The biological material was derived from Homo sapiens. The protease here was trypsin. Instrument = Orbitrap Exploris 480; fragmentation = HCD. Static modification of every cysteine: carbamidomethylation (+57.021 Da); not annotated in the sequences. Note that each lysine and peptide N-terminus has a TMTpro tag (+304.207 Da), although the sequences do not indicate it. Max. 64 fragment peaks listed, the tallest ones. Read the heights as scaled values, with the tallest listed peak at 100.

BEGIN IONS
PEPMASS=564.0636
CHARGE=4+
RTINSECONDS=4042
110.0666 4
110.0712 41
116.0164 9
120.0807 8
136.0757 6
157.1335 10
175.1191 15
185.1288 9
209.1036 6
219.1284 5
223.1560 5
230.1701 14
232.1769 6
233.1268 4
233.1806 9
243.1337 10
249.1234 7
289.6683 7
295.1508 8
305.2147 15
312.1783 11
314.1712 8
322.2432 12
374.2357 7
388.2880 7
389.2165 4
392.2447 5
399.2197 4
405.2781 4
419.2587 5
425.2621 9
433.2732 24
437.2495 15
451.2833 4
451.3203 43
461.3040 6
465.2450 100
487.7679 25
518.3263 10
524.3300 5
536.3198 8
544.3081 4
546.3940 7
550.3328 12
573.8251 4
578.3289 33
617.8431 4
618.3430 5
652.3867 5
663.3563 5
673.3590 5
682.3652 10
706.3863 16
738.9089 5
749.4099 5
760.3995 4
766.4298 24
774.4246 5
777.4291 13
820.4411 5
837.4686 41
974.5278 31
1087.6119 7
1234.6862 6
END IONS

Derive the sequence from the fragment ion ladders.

Given a precursor m/z of 564.0636 and a charge of 4+, the neutral mass equals 2252.225 Da.

y series read C-terminus first; origin at water plus a proton (19.018):
y1 175.1191: +156.1013 = R
y2 312.1783: +137.0592 = H
y3 425.2621: +113.0838 = L/I
y4 524.3300: +99.0679 = V
y5 652.3867: +128.0567 = Q
y6 766.4298: +114.0431 = N
y7 837.4686: +71.0388 = A
y8 974.5278: +137.0592 = H
y9 1087.6119: +113.0841 = L/I
y10 1234.6862: +147.0743 = F
Taking the last y ion from MH+ leaves 1018.55 = an unassigned stretch

The b series goes from the N-terminus, and its starting value is a proton (1.007):
b1 465.2450: +464.2377 = C(+57.02) with the terminal +304.21
b2 578.3289: +113.0839 = L/I
b3 706.3863: +128.0574 = Q
b4 777.4291: +71.0428 = A

Between the cleavages of b 777.4291 and y 1234.6862, by the precursor mass: 242.12 = tentatively E + L/I, order unknown

Together the steps give CLQA(242.12 Da)FLHANQVLHR, with each open stretch written as its mass. L stands for leucine or isoleucine, which have the same mass.

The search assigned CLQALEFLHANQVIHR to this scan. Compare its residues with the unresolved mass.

- LE: calculated 242.127, observed 242.12
Total: 2252.217 Da calculated, 2252.225 Da from the precursor.

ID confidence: 99%
Peak identities: 110.0712 is imm H; 120.0807 is imm F; 157.1335 is internal-AL-CO; 175.1191 is y1+; 185.1288 is internal-AL; 209.1036 is internal-HA; 243.1337 is internal-LE; 295.1508 is y2-NH3+; 305.2147 is whole tag; 312.1783 is y2+; 314.1712 is internal-ALE; 425.2621 is y3+; 437.2495 is a1+; 465.2450 is b1+; 487.7679 is y8++; 524.3300 is y4+; 544.3081 is y9++; 550.3328 is a2+; 578.3289 is b2+; 617.8431 is y10++; 618.3430 is y10++ iso1; 652.3867 is y5+; 673.3590 is y11-H2O++; 682.3652 is y11++; 706.3863 is b3+; 738.9089 is y12++; 749.4099 is y6-NH3+; 760.3995 is b4-NH3+; 766.4298 is y6+; 774.4246 is y13++; 777.4291 is b4+; 820.4411 is y7-NH3+; 837.4686 is y7+; 974.5278 is y8+; 1087.6119 is y9+; 1234.6862 is y10+